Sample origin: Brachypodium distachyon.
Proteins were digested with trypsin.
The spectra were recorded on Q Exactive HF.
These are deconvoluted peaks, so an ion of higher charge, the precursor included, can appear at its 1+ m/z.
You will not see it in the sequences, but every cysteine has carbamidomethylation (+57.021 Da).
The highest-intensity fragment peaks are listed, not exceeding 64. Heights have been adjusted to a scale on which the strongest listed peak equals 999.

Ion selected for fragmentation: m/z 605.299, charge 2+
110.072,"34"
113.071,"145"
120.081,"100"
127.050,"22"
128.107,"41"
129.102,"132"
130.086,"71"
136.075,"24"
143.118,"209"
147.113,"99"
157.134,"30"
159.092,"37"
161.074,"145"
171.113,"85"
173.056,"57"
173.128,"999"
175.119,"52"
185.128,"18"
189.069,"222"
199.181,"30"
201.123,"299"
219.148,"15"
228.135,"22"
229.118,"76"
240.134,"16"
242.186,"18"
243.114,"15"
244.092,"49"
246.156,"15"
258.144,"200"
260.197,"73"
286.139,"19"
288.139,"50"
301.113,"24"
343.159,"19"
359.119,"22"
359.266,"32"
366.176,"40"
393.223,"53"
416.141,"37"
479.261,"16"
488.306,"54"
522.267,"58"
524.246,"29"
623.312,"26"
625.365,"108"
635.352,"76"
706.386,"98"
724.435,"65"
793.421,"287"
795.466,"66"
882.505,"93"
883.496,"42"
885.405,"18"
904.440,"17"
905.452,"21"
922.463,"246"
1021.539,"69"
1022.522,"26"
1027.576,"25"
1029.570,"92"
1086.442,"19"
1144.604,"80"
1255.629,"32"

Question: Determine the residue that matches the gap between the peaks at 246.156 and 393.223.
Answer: Peak-to-peak difference 147.067; matches phenylalanine (F), residue mass 147.068.

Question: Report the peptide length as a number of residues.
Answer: It contains 11 residues.

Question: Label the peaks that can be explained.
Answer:
| m/z | ion |
|---|---|
| 120.081 | imm(F) |
| 161.074 | a2 |
| 175.119 | y1 |
| 189.069 | b2 |
| 246.156 | y2 |
| 288.139 | b3 |
| 393.223 | y3 |
| 522.267 | y4 |
| 635.352 | y5 |
| 706.386 | y6 |
| 793.421 | y7 |
| 922.463 | y8 |
| 1021.539 | y9 |

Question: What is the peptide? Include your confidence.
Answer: GMVESALEFAR
Reliability: very high

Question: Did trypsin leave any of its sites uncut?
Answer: No.

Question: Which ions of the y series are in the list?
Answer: y1, y2, y3, y4, y5, y6, y7, y8 and y9.